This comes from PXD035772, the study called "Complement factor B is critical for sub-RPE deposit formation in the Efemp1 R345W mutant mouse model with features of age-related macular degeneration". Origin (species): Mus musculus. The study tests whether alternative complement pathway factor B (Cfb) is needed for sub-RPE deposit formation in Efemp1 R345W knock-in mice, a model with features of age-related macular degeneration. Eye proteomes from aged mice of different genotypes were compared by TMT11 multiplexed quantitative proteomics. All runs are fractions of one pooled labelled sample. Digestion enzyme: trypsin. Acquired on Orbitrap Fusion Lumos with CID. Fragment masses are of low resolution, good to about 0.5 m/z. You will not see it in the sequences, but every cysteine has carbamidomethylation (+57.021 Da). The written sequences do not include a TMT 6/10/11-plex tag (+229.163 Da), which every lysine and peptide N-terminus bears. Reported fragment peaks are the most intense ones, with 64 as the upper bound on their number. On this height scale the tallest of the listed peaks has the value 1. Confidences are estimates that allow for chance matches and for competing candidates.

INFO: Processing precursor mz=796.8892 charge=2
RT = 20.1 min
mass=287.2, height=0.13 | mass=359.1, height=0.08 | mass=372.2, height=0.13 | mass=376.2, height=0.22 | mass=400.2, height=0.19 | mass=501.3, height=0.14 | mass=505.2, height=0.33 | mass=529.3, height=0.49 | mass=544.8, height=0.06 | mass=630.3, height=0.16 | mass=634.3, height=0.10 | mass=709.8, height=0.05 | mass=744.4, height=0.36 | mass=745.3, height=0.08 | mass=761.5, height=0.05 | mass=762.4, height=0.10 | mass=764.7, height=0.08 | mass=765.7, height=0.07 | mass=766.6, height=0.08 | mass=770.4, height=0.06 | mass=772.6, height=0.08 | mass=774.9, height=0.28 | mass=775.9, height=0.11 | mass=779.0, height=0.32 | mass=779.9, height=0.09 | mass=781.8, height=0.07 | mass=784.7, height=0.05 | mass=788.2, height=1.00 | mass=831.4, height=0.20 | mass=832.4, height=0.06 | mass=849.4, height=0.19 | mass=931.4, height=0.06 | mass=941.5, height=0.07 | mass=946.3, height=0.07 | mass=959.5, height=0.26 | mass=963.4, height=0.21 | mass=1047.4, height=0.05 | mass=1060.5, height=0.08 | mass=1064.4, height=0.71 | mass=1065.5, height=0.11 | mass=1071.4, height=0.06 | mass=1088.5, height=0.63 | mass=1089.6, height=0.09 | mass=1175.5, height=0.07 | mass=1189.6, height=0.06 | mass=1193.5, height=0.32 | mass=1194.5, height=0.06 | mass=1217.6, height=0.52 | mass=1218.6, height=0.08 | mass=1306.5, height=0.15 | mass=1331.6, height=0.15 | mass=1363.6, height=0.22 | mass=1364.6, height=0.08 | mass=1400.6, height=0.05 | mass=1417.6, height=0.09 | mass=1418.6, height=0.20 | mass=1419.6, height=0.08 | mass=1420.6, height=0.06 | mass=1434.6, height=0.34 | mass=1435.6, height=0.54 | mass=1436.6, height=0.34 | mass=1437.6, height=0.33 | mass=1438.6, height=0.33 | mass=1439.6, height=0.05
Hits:
- GLETNSQEENSR (0.99)
Chemical formula: C60[13C]4H106N19[15N]O27 | Calculated mass: 1591.7641 Da | Precursor error: -0.1 ppm | Bonds covered: 11 of 11 | Protein match: FERM and PDZ domain-containing protein 1 (Frmpd1, A2AKB4) | Protein positions: 638-649 | Species: Mus musculus | Order not shown by the fragments: none
Peak annotations:
376.2,y3
505.2,y4
634.3,y5
762.4,y6
849.4,y7
963.4,y8
1064.4,y9
1193.5,y10
1306.5,y11
287.2,b1
400.2,b2
529.3,b3
630.3,b4
744.4,b5
831.4,b6
959.5,b7
1088.5,b8
1217.6,b9
1331.6,b10
1418.6,b11
359.1,y3-NH3
946.3,y8-NH3
1047.4,y9-NH3
1175.5,y10-H2O
941.5,b7-H2O
1071.4,b8-NH3
1400.6,b11-H2O
372.2,a2
501.3,a3
931.4,a7
1060.5,a8
1189.6,a9
788.2,parent-H2O²⁺
745.3,b5 M+1
1065.5,y9 M+1
1089.6,b8 M+1
1194.5,y10 M+1
1218.6,b9 M+1
1419.6,b11 M+1